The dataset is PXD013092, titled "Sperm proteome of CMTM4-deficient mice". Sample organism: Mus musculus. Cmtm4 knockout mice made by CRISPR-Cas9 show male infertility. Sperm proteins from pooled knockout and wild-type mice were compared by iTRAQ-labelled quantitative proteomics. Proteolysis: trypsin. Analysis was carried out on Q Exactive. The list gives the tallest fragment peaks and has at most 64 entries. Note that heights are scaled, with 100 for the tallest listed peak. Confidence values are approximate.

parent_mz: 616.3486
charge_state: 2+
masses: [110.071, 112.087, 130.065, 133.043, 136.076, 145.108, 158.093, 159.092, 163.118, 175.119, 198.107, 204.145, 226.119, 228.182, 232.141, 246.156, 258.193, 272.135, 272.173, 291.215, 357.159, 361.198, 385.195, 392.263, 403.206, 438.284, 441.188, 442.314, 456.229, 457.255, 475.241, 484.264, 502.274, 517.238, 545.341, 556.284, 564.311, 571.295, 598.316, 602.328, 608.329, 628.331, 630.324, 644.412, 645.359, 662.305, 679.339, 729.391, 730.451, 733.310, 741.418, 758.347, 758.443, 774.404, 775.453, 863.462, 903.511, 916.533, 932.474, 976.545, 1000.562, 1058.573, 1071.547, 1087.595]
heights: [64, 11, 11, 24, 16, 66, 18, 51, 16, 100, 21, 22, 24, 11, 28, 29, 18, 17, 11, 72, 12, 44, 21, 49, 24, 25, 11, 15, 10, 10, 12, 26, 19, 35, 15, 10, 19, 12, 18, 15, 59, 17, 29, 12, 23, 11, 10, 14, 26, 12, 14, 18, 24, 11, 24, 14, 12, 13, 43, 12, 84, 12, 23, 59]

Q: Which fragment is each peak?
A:
mz,ion
175.119,y_1+
545.341,y_5+
644.412,y_6+
775.453,y_7+
903.511,y_8+
1000.562,y_9+
232.141,b_1+
457.255,b_3+
774.404,b_6+
158.093,y_1-NH3+
204.145,a_1+
357.159,internal PQM
456.229,internal PQMV
112.087,imm. R-NH3
145.108,cleaved tag

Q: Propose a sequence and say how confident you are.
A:
1. (itraq4)-SPQMVSAIVR [99%]

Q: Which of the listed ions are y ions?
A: y1, y5, y6, y7, y8 and y9.

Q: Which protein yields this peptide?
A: Catenin beta-1 (Ctnnb1, Q02248), residues 191 to 200.

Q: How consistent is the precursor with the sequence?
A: Since the calculated m/z is 616.3511, the error works out to -4.0 ppm.

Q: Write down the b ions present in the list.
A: b1, b3 and b6.